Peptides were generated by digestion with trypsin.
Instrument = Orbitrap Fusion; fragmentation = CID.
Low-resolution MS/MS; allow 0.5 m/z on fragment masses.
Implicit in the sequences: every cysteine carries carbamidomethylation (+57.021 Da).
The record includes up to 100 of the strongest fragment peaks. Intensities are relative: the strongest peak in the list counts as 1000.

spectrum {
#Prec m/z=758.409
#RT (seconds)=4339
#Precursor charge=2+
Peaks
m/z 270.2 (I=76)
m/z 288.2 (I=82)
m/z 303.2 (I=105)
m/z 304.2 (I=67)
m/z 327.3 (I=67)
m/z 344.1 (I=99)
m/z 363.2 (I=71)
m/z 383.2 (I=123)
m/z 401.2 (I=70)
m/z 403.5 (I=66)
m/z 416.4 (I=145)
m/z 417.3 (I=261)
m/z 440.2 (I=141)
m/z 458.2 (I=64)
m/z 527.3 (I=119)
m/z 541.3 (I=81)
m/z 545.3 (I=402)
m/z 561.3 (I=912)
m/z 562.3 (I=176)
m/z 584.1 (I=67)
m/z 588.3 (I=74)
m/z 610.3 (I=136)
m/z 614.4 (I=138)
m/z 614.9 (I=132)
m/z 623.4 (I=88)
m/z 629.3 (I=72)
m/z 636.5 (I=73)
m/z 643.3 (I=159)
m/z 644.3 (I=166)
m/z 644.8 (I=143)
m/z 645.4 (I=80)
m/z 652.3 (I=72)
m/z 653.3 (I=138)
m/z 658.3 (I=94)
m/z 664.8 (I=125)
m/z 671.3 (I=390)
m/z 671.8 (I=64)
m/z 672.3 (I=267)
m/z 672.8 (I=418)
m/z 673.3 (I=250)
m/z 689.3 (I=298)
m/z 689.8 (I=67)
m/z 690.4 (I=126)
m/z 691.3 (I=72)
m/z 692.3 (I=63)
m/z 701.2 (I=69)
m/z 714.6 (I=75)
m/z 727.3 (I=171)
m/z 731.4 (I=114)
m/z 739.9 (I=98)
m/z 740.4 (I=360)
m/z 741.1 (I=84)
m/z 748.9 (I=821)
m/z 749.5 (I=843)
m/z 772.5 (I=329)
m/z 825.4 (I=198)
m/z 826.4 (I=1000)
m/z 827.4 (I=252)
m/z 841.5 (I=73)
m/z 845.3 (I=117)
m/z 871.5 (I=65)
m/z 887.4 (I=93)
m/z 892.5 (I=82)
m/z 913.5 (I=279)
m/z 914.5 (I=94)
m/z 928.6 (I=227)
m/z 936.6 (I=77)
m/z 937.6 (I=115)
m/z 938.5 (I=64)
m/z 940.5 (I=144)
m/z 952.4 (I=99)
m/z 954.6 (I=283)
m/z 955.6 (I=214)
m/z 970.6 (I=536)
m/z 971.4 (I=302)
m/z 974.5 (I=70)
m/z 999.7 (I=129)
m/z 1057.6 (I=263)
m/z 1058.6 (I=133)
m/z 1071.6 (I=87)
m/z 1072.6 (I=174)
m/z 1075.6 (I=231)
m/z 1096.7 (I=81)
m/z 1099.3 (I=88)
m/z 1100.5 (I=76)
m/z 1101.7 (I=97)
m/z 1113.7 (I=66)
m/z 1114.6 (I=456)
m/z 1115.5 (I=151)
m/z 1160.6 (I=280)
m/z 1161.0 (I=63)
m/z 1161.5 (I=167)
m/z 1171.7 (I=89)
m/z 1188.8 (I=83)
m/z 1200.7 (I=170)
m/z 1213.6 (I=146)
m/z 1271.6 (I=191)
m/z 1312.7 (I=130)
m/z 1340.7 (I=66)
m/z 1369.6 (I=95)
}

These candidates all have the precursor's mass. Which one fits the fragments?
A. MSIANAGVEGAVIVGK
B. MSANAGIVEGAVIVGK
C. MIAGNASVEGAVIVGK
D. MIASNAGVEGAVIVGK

Candidate D: MIASNAGVEGAVIVGK. b and y ions matched in the spectrum: 15 for A, 11 for B, 13 for C and 18 for D.

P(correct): 99%
Peak identities: 288.2 a3 | 303.2 y3 | 416.4 y4 | 588.3 b6 | 636.5 y14^2 | 643.3 y7 | 727.3 b8-NH3 | 749.5 parent-H2O^2 | 772.5 y8 | 871.5 y9 | 913.5 b10-NH3 | 914.5 b10-NH3 iso1 | 928.6 y10 | 999.7 y11 | 1113.7 y12 | 1200.7 y13 | 1213.6 b13 | 1271.6 y14 | 1312.7 b14 | 1369.6 b15